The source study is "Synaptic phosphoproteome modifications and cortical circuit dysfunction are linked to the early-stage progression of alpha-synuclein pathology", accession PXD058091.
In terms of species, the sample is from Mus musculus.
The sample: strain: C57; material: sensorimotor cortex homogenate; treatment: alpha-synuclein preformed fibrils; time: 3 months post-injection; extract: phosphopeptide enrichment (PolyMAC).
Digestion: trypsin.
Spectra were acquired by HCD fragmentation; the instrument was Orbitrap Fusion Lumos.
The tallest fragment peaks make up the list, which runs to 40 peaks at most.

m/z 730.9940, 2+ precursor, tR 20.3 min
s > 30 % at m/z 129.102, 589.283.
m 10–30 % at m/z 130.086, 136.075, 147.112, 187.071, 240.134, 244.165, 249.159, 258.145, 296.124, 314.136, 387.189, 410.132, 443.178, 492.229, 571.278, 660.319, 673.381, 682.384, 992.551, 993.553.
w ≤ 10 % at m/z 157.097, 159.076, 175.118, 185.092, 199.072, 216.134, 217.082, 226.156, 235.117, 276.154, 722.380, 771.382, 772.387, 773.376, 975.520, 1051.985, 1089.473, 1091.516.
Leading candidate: unidentified
Measured neutral mass: 1459.973 Da